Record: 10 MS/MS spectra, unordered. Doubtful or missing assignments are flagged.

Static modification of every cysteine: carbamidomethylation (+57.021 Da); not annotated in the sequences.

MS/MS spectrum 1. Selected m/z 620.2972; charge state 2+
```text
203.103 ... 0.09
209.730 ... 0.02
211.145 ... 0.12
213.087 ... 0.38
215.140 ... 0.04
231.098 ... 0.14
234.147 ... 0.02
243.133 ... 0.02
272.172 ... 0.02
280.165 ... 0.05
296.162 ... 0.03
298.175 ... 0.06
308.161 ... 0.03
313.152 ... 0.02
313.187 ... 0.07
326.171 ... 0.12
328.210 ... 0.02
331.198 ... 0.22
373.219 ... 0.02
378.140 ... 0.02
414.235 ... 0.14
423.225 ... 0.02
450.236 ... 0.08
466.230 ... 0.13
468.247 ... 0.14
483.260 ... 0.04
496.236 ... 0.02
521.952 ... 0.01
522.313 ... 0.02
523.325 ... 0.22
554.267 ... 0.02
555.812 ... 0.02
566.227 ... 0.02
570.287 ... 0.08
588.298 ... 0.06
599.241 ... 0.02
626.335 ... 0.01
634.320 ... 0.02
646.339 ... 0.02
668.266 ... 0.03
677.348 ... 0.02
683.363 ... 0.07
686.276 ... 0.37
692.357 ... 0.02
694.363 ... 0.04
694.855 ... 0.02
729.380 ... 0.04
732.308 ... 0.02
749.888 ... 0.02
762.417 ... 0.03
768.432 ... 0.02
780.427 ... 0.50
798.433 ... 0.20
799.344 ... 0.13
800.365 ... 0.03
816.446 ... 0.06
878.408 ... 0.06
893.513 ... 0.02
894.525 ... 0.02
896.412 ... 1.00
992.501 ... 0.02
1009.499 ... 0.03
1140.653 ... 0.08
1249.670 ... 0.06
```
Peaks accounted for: 234.15 (y2 +SK), 331.20 (y3 +P), 599.24 (y5 +ST(+79.97)), 686.28 (y6 +S), 896.41 (y8 +PI), 1009.50 (y9 +L), 231.10 (b2 +ET), 313.19 (y3-H2O), 414.24 (y4-H3PO4), 588.30 (y6-H3PO4), 668.27 (y6-H2O), 798.43 (y8-H3PO4), 878.41 (y8-H2O), 213.09 (b2-H2O), 326.17 (b3-H2O), 423.23 (b4-H2O), 203.10 (a2), 211.15 (int(LP)), 215.14 (int(TL)), 280.17 (int(PIS-H2O)), 298.18 (int(PIS)), 566.23 (int(PISST(+79.97)))
Proposed peptide: ETLPISST(+79.97)PSK
Est. probability: 90%
Alternatives: ETLPISS(+79.97)TPSK, 5%
Too few site-determining ions to place the modification firmly.

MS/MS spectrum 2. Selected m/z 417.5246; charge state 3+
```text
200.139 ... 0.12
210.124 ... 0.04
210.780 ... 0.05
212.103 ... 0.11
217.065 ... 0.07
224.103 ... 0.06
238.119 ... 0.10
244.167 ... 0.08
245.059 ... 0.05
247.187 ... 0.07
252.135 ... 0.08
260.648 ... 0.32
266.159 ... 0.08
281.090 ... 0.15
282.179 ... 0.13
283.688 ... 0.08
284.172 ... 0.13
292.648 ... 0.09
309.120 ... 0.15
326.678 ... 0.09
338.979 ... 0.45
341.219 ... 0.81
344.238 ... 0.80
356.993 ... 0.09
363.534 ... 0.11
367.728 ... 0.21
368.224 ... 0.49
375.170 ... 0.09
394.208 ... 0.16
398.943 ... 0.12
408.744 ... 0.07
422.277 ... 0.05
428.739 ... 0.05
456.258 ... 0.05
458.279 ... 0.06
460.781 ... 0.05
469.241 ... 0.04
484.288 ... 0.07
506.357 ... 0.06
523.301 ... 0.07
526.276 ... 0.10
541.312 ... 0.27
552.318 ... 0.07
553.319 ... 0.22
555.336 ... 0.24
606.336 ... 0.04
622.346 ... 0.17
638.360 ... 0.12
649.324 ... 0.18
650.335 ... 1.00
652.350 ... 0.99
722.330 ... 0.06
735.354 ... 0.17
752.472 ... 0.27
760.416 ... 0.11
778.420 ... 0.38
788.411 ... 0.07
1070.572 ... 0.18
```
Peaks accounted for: 284.17 (y2 +HK), 484.29 (y4 +TV), 541.31 (y5 +G), 638.36 (y6 +P), 375.17 (b3 +M(+15.99)NI), 266.16 (y2-H2O), 523.30 (y5-H2O), 778.42 (y8-H3PO4), 245.06 (b2-NH3)
Proposed peptide: M(+15.99)NIAS(+79.97)PGTVHK
Est. probability: 90%
Alternatives: n/a

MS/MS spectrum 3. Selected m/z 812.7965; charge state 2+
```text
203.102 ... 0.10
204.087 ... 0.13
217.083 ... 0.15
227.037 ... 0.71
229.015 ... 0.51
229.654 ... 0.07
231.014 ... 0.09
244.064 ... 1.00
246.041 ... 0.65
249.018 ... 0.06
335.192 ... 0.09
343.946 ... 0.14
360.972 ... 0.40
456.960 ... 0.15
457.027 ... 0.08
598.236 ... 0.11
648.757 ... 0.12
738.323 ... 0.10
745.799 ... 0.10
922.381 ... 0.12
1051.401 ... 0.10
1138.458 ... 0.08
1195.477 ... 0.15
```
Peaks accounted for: 335.19 (y3 +STK), 738.32 (y8), 922.38 (y10-H3PO4), 1051.40 (y11-H3PO4), 1138.46 (y12-H3PO4), 1195.48 (y13-H3PO4), 598.24 (y13-H3PO4 2+), 648.76 (y14-H3PO4 2+), 203.10 (a2)
Proposed peptide: ETTGSES(+79.97)DGGDSSSTK
Est. probability: 65%
Alternatives: ETTGS(+79.97)ESDGGDSSSTK, 15%; other, 20%
Too few site-determining ions to place the modification firmly.

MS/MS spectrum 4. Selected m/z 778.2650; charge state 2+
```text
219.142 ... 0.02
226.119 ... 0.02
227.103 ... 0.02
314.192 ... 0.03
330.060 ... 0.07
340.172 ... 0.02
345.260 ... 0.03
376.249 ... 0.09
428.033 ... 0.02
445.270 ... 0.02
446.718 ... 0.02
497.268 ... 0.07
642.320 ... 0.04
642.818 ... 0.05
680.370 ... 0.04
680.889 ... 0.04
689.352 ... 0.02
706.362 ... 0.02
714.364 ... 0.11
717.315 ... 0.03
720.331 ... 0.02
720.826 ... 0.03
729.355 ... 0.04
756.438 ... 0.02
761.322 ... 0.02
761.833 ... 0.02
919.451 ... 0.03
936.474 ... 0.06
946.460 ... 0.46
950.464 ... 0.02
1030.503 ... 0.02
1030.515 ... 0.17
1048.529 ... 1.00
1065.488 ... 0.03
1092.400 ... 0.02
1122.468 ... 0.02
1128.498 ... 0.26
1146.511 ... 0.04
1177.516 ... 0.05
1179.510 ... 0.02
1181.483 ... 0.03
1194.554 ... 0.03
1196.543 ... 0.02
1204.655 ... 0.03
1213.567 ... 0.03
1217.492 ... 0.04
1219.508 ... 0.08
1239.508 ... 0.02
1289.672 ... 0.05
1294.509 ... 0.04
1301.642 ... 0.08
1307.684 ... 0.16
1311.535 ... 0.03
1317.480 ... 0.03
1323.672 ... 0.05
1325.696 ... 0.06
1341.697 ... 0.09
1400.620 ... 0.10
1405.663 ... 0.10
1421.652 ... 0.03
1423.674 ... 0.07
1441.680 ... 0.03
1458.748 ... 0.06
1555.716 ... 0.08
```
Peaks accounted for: 497.27 (y4), 1317.48 (y11)
Proposed peptide: T(+79.97)GNNDCDSDQHGR
Est. probability: 30%
Alternatives: TGNNDCDS(+79.97)DQHGR, 30%; other, 40%
Too few site-determining ions to place the modification firmly.

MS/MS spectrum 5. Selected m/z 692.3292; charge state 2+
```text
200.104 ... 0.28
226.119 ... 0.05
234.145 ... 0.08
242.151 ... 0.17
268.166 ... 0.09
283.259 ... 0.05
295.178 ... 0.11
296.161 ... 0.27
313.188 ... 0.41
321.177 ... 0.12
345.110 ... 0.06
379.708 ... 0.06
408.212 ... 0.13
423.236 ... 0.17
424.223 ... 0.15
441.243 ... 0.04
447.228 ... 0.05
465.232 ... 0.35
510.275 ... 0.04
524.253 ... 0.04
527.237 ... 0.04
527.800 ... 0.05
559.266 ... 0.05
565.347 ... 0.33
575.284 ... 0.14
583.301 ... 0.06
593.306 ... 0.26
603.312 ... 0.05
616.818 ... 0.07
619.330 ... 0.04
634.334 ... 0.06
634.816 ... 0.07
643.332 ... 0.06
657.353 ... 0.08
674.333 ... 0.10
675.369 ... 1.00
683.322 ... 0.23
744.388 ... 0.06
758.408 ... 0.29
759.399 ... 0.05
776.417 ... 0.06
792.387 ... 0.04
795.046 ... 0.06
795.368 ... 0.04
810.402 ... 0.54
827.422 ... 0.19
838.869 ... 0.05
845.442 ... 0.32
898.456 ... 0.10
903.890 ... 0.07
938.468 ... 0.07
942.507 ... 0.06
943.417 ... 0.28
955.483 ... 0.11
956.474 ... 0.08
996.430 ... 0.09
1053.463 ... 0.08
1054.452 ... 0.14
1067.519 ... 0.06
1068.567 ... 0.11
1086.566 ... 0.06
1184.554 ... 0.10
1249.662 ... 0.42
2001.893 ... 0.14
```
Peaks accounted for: 234.15 (y2 +SK), 321.18 (y3 +S), 408.21 (y4 +S), 465.23 (y5 +G), 675.37 (y7 +PL), 943.42 (y9 +ST(+79.97)), 1184.55 (y11 +LQ), 200.10 (b2 +QA), 313.19 (b3 +L), 441.24 (b4 +Q), 657.35 (y7-H2O), 758.41 (y8-H3PO4), 379.71 (y8-H3PO4 2+), 845.44 (y9-H3PO4), 1053.46 (y10-H2O), 1054.45 (y10-NH3), 527.24 (y10-H2O 2+), 295.18 (b3-H2O), 296.16 (b3-NH3), 423.24 (b4-H2O), 424.22 (b4-NH3), 683.32 (precursor-H2O 2+), 242.15 (int(LQ)), 268.17 (int(PLG))
Proposed peptide: QALQST(+79.97)PLGSSSK
Est. probability: 95%
Alternatives: n/a

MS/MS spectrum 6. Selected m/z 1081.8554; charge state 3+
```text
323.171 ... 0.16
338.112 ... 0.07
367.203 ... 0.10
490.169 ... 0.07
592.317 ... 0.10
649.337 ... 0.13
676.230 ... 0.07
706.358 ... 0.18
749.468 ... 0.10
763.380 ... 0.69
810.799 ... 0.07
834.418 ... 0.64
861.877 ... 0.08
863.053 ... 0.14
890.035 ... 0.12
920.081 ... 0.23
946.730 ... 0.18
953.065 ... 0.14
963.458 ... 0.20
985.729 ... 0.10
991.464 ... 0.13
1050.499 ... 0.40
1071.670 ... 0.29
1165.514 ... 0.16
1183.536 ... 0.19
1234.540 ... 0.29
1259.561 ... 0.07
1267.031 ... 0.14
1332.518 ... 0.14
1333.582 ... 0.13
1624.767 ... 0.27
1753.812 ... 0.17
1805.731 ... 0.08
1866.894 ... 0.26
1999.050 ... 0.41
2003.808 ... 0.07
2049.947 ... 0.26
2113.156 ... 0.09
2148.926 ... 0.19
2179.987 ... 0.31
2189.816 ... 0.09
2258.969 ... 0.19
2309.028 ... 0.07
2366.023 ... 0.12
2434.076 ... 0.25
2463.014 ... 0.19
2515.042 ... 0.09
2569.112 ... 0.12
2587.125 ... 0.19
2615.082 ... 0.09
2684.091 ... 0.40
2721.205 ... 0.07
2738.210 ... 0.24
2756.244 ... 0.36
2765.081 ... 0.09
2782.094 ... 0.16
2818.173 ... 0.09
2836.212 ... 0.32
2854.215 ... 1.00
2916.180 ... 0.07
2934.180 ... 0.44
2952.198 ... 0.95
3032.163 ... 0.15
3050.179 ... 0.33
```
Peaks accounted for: 749.47 (y7), 1071.67 (y10 +PPK), 1999.05 (y19)
Proposed peptide: TTGM(+15.99)S(+79.97)QSTELLPDATDEEVAPPKPPLPGIR
Est. probability: 20%
Alternatives: T(+79.97)TGM(+15.99)SQSTELLPDATDEEVAPPKPPLPGIR, 15%; TTGM(+15.99)SQS(+79.97)TELLPDATDEEVAPPKPPLPGIR, 10%; TT(+79.97)GM(+15.99)SQSTELLPDATDEEVAPPKPPLPGIR, 5%; other, 50%
Too few site-determining ions to place the modification firmly.

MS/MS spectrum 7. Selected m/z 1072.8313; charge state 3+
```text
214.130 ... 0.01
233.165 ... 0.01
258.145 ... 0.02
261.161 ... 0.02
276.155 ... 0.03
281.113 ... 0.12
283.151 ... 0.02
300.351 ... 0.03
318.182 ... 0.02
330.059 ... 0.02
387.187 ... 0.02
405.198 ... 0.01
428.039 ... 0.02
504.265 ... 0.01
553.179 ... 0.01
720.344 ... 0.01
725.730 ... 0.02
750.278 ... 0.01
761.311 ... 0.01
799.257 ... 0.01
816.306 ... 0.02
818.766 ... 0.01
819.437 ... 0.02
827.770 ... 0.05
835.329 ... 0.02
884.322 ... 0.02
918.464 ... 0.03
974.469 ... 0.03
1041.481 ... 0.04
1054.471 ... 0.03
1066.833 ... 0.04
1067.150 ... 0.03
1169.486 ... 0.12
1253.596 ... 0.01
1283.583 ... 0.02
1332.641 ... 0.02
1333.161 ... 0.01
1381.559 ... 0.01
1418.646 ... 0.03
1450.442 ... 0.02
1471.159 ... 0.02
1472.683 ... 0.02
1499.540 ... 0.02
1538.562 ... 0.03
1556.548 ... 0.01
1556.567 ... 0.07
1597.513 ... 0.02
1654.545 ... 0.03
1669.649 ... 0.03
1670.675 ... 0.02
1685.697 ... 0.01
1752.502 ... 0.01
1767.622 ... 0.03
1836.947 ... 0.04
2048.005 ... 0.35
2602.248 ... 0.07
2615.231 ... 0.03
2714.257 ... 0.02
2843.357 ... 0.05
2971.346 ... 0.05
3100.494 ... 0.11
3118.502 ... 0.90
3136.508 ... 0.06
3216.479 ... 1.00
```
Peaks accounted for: 276.16 (y2 +EK), 405.20 (y3 +E), 504.27 (y4 +V), 720.34 (y6 +SE), 918.46 (y16 2+), 2048.01 (y18 +PD), 1332.64 (y24 2+), 214.13 (b2 +RG), 553.18 (b5 +S(+79.97)GD), 1054.47 (b10), 1169.49 (b11 +D), 1381.56 (b13 +PD), 1471.16 (b27 2+), 258.15 (y2-H2O), 387.19 (y3-H2O), 283.15 (b3-H3PO4), 1283.58 (b13-H3PO4), 2615.23 (b25-H3PO4), 2843.36 (b27-H3PO4), 1066.83 (precursor-H2O 3+), 1067.15 (precursor-NH3 3+), 3216.48 (precursor)
Proposed peptide: RGS(+79.97)GDTSSLIDPDTSLSELRESLSEVEEK
Est. probability: 85%
Alternatives: other, 15%

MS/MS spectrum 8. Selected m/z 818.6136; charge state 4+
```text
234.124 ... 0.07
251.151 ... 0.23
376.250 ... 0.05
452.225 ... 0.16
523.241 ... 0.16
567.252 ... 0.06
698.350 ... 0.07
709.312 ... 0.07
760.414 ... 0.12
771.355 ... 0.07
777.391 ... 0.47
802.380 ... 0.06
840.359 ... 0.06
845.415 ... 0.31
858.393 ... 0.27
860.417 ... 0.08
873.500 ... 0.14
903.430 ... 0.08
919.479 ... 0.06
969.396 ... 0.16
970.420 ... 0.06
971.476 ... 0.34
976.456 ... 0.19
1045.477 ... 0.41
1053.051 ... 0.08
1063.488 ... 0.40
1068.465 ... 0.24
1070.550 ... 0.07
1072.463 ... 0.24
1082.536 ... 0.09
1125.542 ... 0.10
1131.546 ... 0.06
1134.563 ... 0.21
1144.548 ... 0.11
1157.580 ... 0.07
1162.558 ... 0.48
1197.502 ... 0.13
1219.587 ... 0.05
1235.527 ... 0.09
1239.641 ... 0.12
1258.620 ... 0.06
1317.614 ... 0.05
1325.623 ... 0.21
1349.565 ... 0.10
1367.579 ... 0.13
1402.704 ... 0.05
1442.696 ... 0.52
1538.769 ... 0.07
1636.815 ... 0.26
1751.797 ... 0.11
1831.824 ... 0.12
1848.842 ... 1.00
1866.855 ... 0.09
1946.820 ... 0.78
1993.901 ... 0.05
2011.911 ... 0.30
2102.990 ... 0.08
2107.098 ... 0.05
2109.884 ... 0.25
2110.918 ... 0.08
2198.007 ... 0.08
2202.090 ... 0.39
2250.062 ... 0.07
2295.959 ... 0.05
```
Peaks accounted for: 452.23 (y3 +YNR), 567.25 (y4 +D), 777.39 (y6 +PL), 1946.82 (y15), 2109.88 (y16 +Y), 698.35 (b6), 845.42 (b7 +F), 976.46 (b8 +M), 1063.49 (b9 +S), 1162.56 (b10 +V), 1325.62 (b11 +Y), 1125.54 (y9-H3PO4), 1751.80 (y14-H3PO4), 1848.84 (y15-H3PO4), 2011.91 (y16-H3PO4), 2198.01 (y18-H3PO4), 1045.48 (b9-H2O), 523.24 (b9-H2O 2+), 1144.55 (b10-H2O), 1134.56 (a10)
Proposed peptide: LRPEDSFMSVYPMQTEHHQT(+79.97)PLDYNR
Est. probability: 85%
Alternatives: other, 15%

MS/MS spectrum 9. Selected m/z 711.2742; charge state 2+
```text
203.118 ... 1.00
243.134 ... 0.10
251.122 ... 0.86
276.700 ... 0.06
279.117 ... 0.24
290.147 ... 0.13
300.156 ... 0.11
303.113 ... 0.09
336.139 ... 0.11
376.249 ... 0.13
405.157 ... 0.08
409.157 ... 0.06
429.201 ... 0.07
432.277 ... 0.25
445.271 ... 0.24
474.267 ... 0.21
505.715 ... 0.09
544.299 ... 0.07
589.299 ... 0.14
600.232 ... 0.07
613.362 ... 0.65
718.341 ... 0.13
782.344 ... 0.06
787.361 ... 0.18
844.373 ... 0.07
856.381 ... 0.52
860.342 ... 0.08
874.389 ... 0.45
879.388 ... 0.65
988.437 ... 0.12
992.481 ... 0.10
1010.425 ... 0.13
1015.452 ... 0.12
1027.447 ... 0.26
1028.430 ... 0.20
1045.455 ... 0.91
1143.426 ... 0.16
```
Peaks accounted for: 290.15 (y2 +DR), 474.27 (y4 +AL), 589.30 (y5 +D), 718.34 (y6 +E), 1143.43 (y10), 279.12 (b2 +FM), 336.14 (b3 +G), 787.36 (y7-H3PO4), 874.39 (y8-H3PO4), 988.44 (y9-H3PO4), 1045.46 (y10-H3PO4), 251.12 (a2), 300.16 (int(DAL)), 303.11 (int(MGN)), 429.20 (int(EDAL))
Proposed peptide: FMGNSS(+79.97)EDALDR
Est. probability: 95%
Alternatives: n/a

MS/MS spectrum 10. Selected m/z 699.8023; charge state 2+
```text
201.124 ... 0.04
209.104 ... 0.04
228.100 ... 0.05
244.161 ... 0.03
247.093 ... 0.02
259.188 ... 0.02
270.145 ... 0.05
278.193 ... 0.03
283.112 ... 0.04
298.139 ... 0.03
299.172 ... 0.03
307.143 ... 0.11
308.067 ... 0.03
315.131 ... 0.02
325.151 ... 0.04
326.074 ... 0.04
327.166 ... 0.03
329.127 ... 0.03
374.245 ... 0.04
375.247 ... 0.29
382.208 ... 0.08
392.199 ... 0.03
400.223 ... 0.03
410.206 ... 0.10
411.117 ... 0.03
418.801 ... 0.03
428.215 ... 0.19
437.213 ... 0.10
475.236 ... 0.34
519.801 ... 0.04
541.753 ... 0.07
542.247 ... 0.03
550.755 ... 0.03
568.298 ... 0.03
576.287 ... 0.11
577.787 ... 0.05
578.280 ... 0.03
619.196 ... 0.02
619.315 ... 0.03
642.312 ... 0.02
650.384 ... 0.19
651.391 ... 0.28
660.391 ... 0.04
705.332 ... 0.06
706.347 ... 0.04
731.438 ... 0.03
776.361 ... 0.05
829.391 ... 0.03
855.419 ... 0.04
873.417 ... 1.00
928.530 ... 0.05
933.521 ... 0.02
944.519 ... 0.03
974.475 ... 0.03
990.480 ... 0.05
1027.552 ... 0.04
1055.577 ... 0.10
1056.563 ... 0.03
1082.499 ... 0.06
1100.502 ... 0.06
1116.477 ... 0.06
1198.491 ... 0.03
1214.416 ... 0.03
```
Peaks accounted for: 307.14 (y2 +CK), 475.24 (y4 +PA), 576.29 (y5 +T), 705.33 (y6 +E), 776.36 (y7 +A), 873.42 (y8 +P), 437.21 (y8 2+), 974.48 (y9 +T), 1198.49 (y11 +S(+79.97)G), 201.12 (b2 +SI), 855.42 (y8-H2O), 1100.50 (y11-H3PO4), 550.76 (y11-H3PO4 2+), 270.15 (b3-H3PO4), 327.17 (b4-H3PO4), 428.22 (b5-H3PO4), 298.14 (int(PAE)), 308.07 (int(S(+79.97)GT-H2O)), 326.07 (int(S(+79.97)GT)), 329.13 (int(PAC))
Proposed peptide: SIS(+79.97)GTPAETPACK
Est. probability: 95%
Alternatives: n/a

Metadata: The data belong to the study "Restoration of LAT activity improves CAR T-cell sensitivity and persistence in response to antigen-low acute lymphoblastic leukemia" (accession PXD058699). Material from Homo sapiens was analysed. SDS/TCEP lysis, SP3 digestion with Lys-C/trypsin, TiO2 then Fe-NTA phosphopeptide enrichment, high-pH C18 fractionation into 12 concatenated fractions; SILAC (light/medium/heavy) analysed on Q Exactive HF-X. Proteins were subjected to digestion with trypsin. Instrument: Q Exactive HF-X. Fragments with a clear isotope pattern were recalculated as singly charged ions.